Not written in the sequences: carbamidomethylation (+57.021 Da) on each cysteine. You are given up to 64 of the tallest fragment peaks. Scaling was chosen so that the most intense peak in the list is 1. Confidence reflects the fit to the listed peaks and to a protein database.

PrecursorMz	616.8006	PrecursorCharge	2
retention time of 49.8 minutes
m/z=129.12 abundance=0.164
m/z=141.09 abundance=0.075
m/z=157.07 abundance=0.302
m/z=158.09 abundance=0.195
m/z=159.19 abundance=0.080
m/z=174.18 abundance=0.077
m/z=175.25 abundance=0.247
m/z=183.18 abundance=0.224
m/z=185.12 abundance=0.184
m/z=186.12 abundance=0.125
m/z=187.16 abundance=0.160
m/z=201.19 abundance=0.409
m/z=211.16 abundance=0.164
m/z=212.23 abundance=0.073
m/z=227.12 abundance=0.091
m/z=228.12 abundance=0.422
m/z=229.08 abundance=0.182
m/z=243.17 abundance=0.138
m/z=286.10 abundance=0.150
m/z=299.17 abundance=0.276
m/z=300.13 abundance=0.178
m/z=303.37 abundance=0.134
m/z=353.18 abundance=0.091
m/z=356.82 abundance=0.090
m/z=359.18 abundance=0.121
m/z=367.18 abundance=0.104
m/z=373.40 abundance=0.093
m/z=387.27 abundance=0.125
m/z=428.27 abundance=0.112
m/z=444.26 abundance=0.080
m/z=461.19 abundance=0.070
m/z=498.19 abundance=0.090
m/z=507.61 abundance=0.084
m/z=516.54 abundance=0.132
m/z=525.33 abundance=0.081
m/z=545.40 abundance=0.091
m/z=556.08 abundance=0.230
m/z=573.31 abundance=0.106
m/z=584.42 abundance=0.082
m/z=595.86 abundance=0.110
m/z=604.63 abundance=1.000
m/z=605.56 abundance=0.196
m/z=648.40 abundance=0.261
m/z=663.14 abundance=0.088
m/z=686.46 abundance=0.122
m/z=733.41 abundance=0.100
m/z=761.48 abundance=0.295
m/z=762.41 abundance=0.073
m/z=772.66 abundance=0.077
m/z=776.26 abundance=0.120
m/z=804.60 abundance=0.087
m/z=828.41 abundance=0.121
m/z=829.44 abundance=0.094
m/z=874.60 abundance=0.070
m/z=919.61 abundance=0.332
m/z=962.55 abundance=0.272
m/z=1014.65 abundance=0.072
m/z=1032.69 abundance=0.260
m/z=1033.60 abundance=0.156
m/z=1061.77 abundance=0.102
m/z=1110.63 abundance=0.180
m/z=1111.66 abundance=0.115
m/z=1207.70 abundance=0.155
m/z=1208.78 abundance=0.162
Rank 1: AEIDACLDAVR
Assignment confidence: confident
Chemical formula: C50H85N15O19S | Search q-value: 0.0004 | Taxon: Mycolicibacterium smegmatis
Identified fragments:
- y1-H2O, 157.07
- y1, 175.25
- b2-H2O, 183.18
- b2, 201.19
- a3, 286.10
- y5, 573.31
- y6, 733.41
- y7, 804.60
- y8, 919.61
- y9-H2O, 1014.65
- y9, 1032.69
- y9 M+1, 1033.60

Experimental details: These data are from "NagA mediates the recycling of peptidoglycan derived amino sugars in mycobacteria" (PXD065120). The sample derives from Mycolicibacterium smegmatis. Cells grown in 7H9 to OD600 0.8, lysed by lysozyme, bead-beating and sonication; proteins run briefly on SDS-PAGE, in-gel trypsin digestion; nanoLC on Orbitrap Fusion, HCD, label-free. Digestion protease: trypsin. The peptides were measured on Orbitrap Fusion. Fragment m/z values are accurate only to about 0.5.